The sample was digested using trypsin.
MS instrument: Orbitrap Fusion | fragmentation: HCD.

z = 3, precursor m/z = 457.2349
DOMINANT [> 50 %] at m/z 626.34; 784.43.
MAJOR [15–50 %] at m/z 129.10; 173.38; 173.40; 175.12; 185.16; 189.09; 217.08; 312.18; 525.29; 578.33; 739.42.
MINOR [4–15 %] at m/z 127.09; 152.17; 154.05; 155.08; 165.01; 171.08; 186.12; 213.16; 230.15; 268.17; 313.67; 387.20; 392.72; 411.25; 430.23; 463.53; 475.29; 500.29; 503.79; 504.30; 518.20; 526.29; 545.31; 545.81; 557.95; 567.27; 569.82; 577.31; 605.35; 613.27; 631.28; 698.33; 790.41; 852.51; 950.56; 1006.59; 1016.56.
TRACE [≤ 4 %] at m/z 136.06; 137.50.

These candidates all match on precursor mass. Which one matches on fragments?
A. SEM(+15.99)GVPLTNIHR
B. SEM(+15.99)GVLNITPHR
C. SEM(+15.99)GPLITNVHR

C = SEM(+15.99)GPLITNVHR.

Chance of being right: 99%
Fragment matches: 175.12 (y1), 312.18 (y2), 411.25 (y3), 525.29 (y4), 626.34 (y5), 313.67 (y5 2+), 739.42 (y6), 852.51 (y7), 475.29 (y8 2+), 1006.59 (y9), 503.79 (y9 2+), 577.31 (y10 2+), 217.08 (b2), 518.20 (b5), 631.28 (b6), 545.31 (y10-CH4SO 2+), 613.27 (b6-H2O), 189.09 (a2), 127.09 (int GP-CO), 155.08 (int GP), 268.17 (int GPL), 504.30 (y9 2+ isotope), 545.81 (y10-CH4SO 2+ isotope)